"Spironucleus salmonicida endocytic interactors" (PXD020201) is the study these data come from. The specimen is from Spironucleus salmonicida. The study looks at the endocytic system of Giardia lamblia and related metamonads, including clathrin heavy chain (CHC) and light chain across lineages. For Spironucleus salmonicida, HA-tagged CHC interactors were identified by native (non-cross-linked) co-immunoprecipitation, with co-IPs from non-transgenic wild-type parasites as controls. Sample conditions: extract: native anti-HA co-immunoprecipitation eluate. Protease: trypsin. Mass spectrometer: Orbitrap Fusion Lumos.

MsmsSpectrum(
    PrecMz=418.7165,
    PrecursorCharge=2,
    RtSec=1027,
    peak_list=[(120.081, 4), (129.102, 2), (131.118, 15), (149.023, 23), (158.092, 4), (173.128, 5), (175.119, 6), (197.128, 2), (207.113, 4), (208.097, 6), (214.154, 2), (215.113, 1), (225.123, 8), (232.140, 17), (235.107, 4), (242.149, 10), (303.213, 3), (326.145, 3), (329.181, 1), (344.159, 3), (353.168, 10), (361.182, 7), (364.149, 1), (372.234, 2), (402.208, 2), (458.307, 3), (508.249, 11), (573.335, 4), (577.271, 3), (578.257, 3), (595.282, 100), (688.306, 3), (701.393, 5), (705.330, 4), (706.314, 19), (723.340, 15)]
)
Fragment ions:
m/z 175.119: y1+ +R
m/z 232.140: y2+ +G
m/z 361.182: y3+ +E
m/z 508.249: y4+ +F
m/z 595.282: y5+ +S
m/z 723.340: y6+ +Q
m/z 242.149: b2+ +LQ
m/z 329.181: b3+ +S
m/z 158.092: y1-NH3+
m/z 215.113: y2-NH3+
m/z 344.159: y3-NH3+
m/z 577.271: y5-H2O+
m/z 578.257: y5-NH3+
m/z 705.330: y6-H2O+
m/z 706.314: y6-NH3+
m/z 353.168: y6-H2O++
m/z 225.123: b2-NH3+
m/z 214.154: a2+
m/z 207.113: int. SF-CO
m/z 235.107: int. SF
m/z 364.149: int. SFE
m/z 120.081: imm(F)
ID: LQSFEGR 0.99
Chemical formula: C36H57N11O12; Monoisotopic mass: 835.4188 Da; Share of listed intensity explained: 76%; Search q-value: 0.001; Taxon: Spironucleus salmonicida; Residues the ladder does not order: none